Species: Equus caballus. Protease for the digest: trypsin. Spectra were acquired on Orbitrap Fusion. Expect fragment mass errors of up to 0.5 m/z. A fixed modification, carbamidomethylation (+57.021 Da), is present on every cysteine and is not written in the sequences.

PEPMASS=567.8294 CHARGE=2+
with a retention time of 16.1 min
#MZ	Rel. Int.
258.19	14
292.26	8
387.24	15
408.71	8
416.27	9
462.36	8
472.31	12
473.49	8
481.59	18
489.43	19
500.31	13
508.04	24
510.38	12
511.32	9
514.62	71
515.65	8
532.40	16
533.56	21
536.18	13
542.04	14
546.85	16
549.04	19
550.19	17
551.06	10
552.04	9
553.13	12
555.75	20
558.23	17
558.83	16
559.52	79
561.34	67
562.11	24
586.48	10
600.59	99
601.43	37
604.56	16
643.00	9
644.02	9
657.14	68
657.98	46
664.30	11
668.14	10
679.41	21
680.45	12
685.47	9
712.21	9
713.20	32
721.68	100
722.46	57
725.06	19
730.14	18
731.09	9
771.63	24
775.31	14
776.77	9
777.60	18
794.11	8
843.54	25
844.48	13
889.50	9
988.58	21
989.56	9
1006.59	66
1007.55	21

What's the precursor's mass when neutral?
1133.644 Da, which is the difference m/z − 1.00728 multiplied by 2.

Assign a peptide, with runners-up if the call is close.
{"KYQELLNVK": "99%"}

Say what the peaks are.
b2 292.26, precursor-H2O++ 558.83, y5 586.48, b6 775.31, y7 843.54, y7 M+1 844.48, b7 889.50, b8 988.58, b8 M+1 989.56, y8 1006.59, y8 M+1 1007.55

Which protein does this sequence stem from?
Keratin, type II cytoskeletal 7 (KRT7, A0A5F5Q155), residues 374 to 382.

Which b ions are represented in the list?
b2, b6, b7 and b8.